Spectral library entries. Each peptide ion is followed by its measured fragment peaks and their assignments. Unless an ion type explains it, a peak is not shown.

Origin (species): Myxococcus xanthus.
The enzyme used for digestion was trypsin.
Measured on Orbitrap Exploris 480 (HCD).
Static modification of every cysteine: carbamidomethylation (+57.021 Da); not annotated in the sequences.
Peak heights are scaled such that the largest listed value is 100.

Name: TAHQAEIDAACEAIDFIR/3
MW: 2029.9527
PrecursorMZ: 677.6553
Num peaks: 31
262.086 9 int. CE-CO
288.202 14 y2
290.081 28 int. CE
300.156 10 int. IDA
310.152 9 b3
361.117 18 int. ACE
433.703 39 b8++
435.272 38 y3
438.207 15 b4
460.218 8 b9-H2O++
469.222 30 b9++
503.246 9 y8-H2O++
504.741 6 b10++
509.245 15 b5
512.251 14 y8++
539.255 6 y9-NH3++
550.298 65 y4
638.289 40 b6
663.382 68 y5
734.420 100 y6
751.370 24 b7
863.462 77 y7
866.399 44 b8
937.435 50 b9
990.465 6 b10-H2O
1008.472 53 b10
1023.490 70 y8
1077.502 10 y9-NH3
1094.530 19 y9
1147.547 6 y10-H2O
1165.562 10 y10
Est. probability: 0.99

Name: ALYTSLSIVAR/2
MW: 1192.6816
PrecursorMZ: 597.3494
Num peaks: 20
265.118 16 int. YT
277.155 3 int. LY
328.198 3 y3-NH3
345.224 10 y3
348.193 9 b3
364.228 4 y7-H2O++
449.239 4 b4
458.308 12 y4
496.282 12 y9-H2O++
518.261 3 b5-H2O
545.341 47 y5
552.825 4 y10-H2O++
588.343 7 precursor-H2O++
658.425 32 y6
727.447 4 y7-H2O
745.457 84 y7
828.498 5 y8-H2O
846.504 100 y8
991.563 11 y9-H2O
1009.568 76 y9
Est. probability: 0.99